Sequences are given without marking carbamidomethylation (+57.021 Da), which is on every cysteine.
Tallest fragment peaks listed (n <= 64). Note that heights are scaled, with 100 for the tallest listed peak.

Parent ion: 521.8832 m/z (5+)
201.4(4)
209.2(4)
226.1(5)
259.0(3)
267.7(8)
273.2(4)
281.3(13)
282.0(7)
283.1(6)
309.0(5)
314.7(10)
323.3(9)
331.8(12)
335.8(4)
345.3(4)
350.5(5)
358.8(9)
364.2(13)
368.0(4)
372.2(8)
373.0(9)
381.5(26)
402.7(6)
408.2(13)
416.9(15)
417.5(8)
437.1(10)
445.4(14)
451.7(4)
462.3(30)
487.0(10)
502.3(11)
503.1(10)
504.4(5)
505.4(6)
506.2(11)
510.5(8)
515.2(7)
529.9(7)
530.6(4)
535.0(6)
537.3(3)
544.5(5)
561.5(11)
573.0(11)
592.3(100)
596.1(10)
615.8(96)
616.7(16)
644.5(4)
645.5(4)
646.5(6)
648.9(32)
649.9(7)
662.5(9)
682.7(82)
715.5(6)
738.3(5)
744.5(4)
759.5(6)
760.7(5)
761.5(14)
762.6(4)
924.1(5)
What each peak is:
646.5: y5
759.5: y6 +I
437.1: y7²⁺ +L
502.3: y8²⁺ +M
592.3: y15³⁺
615.8: y16³⁺ +A
648.9: y17³⁺ +V
682.7: y18³⁺ +T
226.1: b2 +KP
462.3: b4 +HV
561.5: b5 +V
281.3: b5²⁺
662.5: b6 +T
331.8: b6²⁺
761.5: b7 +V
381.5: b7²⁺
416.9: b8²⁺ +A
924.1: b17²⁺
209.2: b2-NH3
345.3: b3-H2O
644.5: b6-H2O
744.5: b7-NH3
445.4: b9²⁺ or b4-NH3
762.6: b7 iso1
Best candidate: KPHVVTVAGENRDAQMLIEDVKR
How sure: confident, 99%
PTMs: none; Error: -0.4 ppm; Share of listed intensity explained: 64%; Protein match: Transcription elongation factor SPT6 (SUPT6H, Q7KZ85); Location: 844-866; Species: Homo sapiens; Residues whose order the peaks leave open: K1-P2, H3-V4, G9-Q15, E19-R23

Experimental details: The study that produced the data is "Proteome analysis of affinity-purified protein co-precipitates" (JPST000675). Sample organism: Homo sapiens. Affinity purification from nucleosome/chromatin fractions of HEK293T cells expressing tagged constructs; LC-MS/MS on LTQ Orbitrap Elite or Orbitrap Fusion with CID fragmentation. Sample details: strain: HEK293T; material: nucleosome/chromatin fraction; extract: affinity purification. Digestion protease: trypsin. Fragment m/z values are accurate only to about 0.5.